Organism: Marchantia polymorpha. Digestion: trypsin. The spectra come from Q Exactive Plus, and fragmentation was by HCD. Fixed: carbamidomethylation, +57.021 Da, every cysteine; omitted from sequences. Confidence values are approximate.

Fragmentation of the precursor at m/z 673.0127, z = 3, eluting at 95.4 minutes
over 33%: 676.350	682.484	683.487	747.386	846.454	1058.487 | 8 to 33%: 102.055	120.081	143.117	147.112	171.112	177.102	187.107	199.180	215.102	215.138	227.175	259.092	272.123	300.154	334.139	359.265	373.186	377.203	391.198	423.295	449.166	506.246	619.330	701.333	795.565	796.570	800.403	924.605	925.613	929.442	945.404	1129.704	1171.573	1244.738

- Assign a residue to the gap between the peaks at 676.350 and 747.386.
  Gap 71.036: alanine (A), residue mass 71.037.

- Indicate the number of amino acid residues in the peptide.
  Residues: 18.

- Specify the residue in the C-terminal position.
  Lysine (K).

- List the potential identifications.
  LLEESEVEEIVAGIETEK
ID confidence: 99%

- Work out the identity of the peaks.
  y1 147.112
y3 377.203
y4 506.246
y5 619.330
y6 676.350
y7 747.386
y8 846.454
b2 227.175
b6 701.333
b7 800.403
b8 929.442
b9 1058.487
b10 1171.573
a2 199.180
int VA-CO 143.117
int VA 171.112
int EE 259.092
int GIE 300.154
E immonium 102.055
Probable second peptide in the scan: VDGFEIPLIVIK [z=2] - b2 215.102, b3 272.123, y3 359.265, y6 682.484, y7 795.565, y8 924.605